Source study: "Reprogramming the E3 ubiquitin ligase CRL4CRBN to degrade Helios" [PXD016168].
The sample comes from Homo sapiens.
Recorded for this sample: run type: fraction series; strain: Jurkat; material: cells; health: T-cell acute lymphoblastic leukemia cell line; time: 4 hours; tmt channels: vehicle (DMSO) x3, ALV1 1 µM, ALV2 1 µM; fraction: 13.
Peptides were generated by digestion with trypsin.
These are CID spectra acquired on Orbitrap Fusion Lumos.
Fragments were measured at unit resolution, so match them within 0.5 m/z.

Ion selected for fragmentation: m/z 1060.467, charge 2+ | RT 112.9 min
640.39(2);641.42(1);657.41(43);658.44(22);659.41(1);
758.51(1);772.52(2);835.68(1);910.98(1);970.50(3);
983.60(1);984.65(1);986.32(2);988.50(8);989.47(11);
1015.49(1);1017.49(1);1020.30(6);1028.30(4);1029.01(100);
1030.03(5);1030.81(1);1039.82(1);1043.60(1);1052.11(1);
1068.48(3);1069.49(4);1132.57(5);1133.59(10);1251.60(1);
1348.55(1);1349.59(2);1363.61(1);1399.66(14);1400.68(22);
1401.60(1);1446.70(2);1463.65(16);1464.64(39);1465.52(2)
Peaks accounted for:
- 640.39: y6-NH3
- 641.42: y6-NH3 M+1
- 657.41: y6
- 658.44: y6 M+1
- 772.52: y7
- 970.50: y9-H2O
- 988.50: y9
- 989.47: a6
- 1132.57: b7
- 1463.65: b10
Plausible peptides: {"[TMT6plex]-GEM[Oxidation]C[Carbamidomethyl]FFDSEDPANSLR": "strong, 90%"}
Mods: a TMT 6/10/11-plex tag on the N-terminus, oxidation on M3 and carbamidomethylation on C4; Intensity explained: 33%; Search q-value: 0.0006; Source protein: Integral membrane protein 2A (ITM2A, O43736); Position in protein: 87-102; Species: Homo sapiens; Precursor neutral mass: 2118.919 Da